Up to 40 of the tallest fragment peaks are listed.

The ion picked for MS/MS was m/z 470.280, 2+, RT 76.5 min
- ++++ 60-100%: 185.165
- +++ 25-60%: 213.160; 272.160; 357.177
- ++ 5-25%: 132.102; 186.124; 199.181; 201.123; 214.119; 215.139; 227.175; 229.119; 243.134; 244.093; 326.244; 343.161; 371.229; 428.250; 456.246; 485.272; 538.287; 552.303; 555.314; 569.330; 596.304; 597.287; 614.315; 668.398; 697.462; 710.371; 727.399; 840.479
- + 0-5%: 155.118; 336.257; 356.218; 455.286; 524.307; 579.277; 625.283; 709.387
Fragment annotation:
132.102,y1 +L
371.229,y4 +PAA
485.272,y5 +N
727.399,y7 +EI
840.479,y8 +L
213.160,b2 +VL
455.286,b4 +EI
569.330,b5 +N
709.387,y7-H2O
710.371,y7-NH3
552.303,b5-NH3
185.165,a2
215.139,int LE-CO
243.134,int LE
356.218,int LEI
357.177,int EIN
Assignment: VLEINPAAL 75%; VLIENPAAL 20%
Observed mass: 938.545 Da

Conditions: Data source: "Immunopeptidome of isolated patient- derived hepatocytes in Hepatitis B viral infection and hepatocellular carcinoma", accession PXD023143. Sample: Homo sapiens. The samples were not digested with a protease. Spectra were acquired by HCD fragmentation; the instrument was Orbitrap Fusion Lumos.